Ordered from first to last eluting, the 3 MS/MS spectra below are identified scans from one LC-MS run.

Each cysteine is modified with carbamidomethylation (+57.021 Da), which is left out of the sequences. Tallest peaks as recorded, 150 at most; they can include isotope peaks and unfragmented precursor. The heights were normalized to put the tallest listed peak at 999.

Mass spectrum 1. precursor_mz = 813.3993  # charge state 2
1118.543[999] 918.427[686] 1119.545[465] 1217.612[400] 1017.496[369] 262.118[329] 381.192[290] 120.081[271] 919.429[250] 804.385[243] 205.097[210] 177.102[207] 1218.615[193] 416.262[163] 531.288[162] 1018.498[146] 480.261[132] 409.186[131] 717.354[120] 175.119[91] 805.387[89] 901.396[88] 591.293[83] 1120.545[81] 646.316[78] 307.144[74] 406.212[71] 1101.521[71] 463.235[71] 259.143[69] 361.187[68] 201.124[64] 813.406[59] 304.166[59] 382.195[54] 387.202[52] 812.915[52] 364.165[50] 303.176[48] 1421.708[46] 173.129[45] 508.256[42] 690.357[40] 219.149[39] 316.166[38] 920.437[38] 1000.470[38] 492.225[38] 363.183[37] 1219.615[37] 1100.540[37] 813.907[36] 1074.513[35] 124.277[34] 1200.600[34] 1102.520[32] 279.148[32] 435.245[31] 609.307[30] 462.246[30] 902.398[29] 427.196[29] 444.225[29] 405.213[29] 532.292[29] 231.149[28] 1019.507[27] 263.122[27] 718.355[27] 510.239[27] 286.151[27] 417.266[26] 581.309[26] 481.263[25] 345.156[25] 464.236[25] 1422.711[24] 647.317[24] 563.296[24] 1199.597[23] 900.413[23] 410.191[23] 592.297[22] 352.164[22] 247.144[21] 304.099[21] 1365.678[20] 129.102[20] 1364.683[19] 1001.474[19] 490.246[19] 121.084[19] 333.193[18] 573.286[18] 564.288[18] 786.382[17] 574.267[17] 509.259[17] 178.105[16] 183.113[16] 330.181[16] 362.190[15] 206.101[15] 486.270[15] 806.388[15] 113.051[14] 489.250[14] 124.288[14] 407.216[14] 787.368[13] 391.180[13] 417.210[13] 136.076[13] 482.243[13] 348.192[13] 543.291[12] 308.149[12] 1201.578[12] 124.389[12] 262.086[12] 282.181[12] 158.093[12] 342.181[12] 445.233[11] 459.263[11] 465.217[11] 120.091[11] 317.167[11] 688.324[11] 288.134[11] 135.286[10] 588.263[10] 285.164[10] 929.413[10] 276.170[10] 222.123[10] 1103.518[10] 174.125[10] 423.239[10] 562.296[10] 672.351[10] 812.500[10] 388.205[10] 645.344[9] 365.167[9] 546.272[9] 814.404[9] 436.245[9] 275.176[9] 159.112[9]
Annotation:
y1 +R	175.119
y2 +Q	303.176
y3 +I	416.262
y4 +D	531.288
y5 +D	646.316
y6 +A	717.354
y7 +S	804.385
y8 +N	918.427
y9 +V	1017.496
y10 +T	1118.543
y11 +V	1217.612
y12 +F	1364.683
y13 +G	1421.708
b2 +GF	205.097
b3 +G	262.118
b4 +F	409.186
b5 +V	508.256
b6 +T	609.307
y1-NH3	158.093
y2-H2O	285.164
y2-NH3	286.151
y8-H2O	900.413
y8-NH3	901.396
y9-NH3	1000.470
y10-H2O	1100.540
y10-NH3	1101.521
y11-H2O	1199.597
b4-H2O	391.180
b5-H2O	490.246
b6-H2O	591.293
b7-H2O	690.357
a2	177.102
a4	381.192
a5	480.261
a6	581.309
internal-VT-CO	173.129
internal-VT-H2O	183.113
internal-VT	201.124
internal-FV-CO	219.149
internal-FV	247.144
internal-GFV	304.166
internal-FVT-H2O	330.181
internal-FVT	348.192
internal-FGF	352.164
internal-GFVT	405.213
Imm-F	120.081
Imm-F M+1	121.084
a2 M+1	178.105
b2 M+1	206.101
b3 M+1	263.122
a4 M+1	382.195
b4 M+1	410.191
y3 M+1	417.266
a5 M+1	481.263
b5 M+1	509.259
y4 M+1	532.292
b6-H2O M+1	592.297
y5 M+1	647.317
y6 M+1	718.355
y7 M+1	805.387
y7 M+2	806.388
y8-NH3 M+1	902.398
y8 M+1	919.429
y8 M+2	920.437
y9-NH3 M+1	1001.474
y9 M+1	1018.498
y9 M+2	1019.507
y10-NH3 M+1	1102.520
y10-NH3 M+2	1103.518
y10 M+1	1119.545
y10 M+2	1120.545
y11-H2O M+1	1200.600
y11 M+1	1218.615
y11 M+2	1219.615
y12 M+1	1365.678
y13 M+1	1422.711
Plausible peptides:
* GFGFVTVNSADDIQR (0.99)
Modifications: none
Matched intensity: 82%
Order not fixed by the main ion series: G1-F2

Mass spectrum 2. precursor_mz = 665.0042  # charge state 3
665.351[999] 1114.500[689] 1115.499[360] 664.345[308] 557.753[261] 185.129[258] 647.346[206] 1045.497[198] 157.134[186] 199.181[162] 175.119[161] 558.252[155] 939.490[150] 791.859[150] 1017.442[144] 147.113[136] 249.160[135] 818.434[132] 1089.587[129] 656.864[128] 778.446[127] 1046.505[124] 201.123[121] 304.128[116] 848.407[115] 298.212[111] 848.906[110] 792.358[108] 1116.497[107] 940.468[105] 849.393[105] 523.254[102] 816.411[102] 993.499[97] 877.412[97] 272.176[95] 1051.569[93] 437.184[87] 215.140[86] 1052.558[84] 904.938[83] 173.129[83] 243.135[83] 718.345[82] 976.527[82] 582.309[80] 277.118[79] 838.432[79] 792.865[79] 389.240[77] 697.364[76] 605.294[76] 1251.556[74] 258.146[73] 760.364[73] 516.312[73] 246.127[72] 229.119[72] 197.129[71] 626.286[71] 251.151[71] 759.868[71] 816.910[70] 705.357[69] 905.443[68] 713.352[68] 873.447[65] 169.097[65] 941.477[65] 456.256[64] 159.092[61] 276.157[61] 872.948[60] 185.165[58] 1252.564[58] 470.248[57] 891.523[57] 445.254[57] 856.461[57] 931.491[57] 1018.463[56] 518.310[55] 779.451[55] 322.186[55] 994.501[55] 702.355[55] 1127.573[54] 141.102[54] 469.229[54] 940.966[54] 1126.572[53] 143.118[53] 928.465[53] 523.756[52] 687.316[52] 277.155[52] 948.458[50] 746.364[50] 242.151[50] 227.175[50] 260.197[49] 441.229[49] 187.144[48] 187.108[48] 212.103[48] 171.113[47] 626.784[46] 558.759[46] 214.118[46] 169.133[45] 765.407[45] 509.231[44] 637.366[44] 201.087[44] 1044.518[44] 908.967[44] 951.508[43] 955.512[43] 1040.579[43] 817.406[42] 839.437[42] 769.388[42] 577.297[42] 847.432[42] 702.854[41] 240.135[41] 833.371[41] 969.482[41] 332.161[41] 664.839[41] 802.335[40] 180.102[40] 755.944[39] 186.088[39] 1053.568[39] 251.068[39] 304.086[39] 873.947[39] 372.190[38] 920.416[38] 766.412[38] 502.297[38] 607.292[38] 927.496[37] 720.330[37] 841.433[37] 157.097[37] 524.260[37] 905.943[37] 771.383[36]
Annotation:
y1 +R	175.119
y5	605.294
y6 +D	720.330
y9 +PAE	1017.442
y9^2	509.231
y10 +P	1114.500
y10^2	557.753
y11 +H	1251.556
y11^2	626.286
y13^2 +AL	718.345
y14^2 +M(ox)	791.859
y15^2 +L	848.407
y16^2 +L	904.938
y17^2 +A	940.468
b2 +LA	185.129
b3 +L	298.212
y14-CH4SO^2	759.868
y15-CH4SO^2	816.411
y16-CH4SO^2	872.948
a2	157.134
internal-ALH	322.186
internal-LHPP	445.254
y10^2 M+1	558.252
y11^2 M+1	626.784
y14-CH4SO^2 M+1	760.364
y14^2 M+1	792.358
y14^2 M+2	792.865
y15-CH4SO^2 M+1	816.910
y15-CH4SO^2 M+2	817.406
y15^2 M+1	848.906
y16-CH4SO^2 M+1	873.447
y16-CH4SO^2 M+2	873.947
y16^2 M+1	905.443
y16^2 M+2	905.943
y17^2 M+1	940.966
y10 M+1	1115.499
y10 M+2	1116.497
y11 M+1	1252.564
Plausible peptides:
* LALLM(ox)ALHPPAEDEETAR (0.99)
Modifications: oxidation on M5
Matched intensity: 34%
Order not fixed by the main ion series: A6-L7, P10-E12, E14-A17

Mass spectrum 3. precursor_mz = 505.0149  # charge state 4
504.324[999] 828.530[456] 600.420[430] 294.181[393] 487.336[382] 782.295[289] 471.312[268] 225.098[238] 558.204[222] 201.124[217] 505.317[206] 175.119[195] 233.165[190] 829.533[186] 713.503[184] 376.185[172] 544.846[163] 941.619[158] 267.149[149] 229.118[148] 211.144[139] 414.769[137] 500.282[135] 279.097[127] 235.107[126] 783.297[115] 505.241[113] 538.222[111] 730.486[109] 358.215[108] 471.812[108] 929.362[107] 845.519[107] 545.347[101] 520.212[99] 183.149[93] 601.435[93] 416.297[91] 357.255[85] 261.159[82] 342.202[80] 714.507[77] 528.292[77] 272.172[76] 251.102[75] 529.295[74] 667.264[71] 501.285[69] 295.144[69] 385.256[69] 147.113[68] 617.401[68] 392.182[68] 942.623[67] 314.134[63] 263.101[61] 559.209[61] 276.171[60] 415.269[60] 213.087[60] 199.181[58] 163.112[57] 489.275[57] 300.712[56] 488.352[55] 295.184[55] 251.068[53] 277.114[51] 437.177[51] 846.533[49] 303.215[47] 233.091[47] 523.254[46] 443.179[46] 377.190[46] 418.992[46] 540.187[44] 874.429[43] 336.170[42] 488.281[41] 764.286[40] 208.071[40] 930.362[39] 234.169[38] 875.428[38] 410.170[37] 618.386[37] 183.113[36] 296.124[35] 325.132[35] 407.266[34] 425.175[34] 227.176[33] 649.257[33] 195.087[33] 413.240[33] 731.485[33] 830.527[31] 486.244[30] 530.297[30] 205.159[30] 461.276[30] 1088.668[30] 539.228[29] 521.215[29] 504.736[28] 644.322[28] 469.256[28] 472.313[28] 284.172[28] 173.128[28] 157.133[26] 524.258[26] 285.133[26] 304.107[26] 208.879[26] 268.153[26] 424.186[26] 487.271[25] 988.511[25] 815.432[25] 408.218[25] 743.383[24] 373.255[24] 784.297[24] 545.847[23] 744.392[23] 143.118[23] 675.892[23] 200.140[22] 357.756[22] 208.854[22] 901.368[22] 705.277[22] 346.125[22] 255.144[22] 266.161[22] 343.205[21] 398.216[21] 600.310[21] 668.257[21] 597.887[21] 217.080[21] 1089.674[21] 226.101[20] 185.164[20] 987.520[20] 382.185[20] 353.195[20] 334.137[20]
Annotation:
y1 +R	175.119
y2 +K	303.215
y3 +L	416.297
y4 +A	487.336
y5 +I	600.420
y5^2	300.712
y6 +I	713.503
y6^2	357.255
y7 +D	828.530
y7^2	414.769
y8 +L	941.619
y8^2	471.312
y9^2 +F	544.846
y10^2 +F	618.386
y11^2 +D	675.892
b2 +SH	225.098
b4 +PD	437.177
b5 +T	538.222
b6 +E	667.264
b6^2	334.137
b7 +D	782.295
b8 +F	929.362
y3-NH3^2	200.140
b5-H2O	520.212
b6-H2O	649.257
b6-H2O^2	325.132
b7-H2O	764.286
a8	901.368
internal-II-CO	199.181
internal-LD-CO	201.124
internal-PD	213.087
internal-II	227.176
internal-LD	229.118
internal-FL-CO	233.165
internal-DF-CO	235.107
internal-FL	261.159
internal-DF	263.101
internal-FF-CO	267.149
internal-FF	295.144
internal-PDT-H2O	296.124
internal-PDT	314.134
internal-LDI	342.202
internal-DTE	346.125
internal-FLD	376.185
internal-DFF	410.170
internal-DIIA	413.240
internal-PDTE	443.179
internal-DFFL	523.254
internal-PDTED	558.204
internal-PDTEDF	705.277
b2 M+1	226.101
internal-FL-CO M+1	234.169
internal-FF-CO M+1	268.153
internal-LDI M+1	343.205
y6^2 M+1	357.756
internal-FLD M+1	377.190
y7^2 M+1	415.269
y8^2 M+1	471.812
y8^2 M+2	472.313
b5-H2O M+1	521.215
internal-DFFL M+1	524.258
b5 M+1	539.228
y9^2 M+1	545.347
y9^2 M+2	545.847
internal-PDTED M+1	559.209
y6 M+1	714.507
b7 M+1	783.297
b7 M+2	784.297
y7 M+1	829.533
b8 M+1	930.362
y8 M+1	942.623
Plausible peptides:
* SHPDTEDFFLDIIALKR (0.99)
Modifications: none
Matched intensity: 58%
Order not fixed by the main ion series: S1-H2, P3-D4

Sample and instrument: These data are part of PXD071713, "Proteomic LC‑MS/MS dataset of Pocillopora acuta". The sample material stems from Pocillopora acuta. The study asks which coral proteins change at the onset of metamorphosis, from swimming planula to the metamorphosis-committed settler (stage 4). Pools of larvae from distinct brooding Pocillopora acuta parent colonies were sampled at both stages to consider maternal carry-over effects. Recorded for this sample: material: whole larvae (pool of 10); time: stage 4 settler. Enzyme used for proteolysis: trypsin. The measurements used Q Exactive HF as the mass spectrometer and HCD for fragmentation.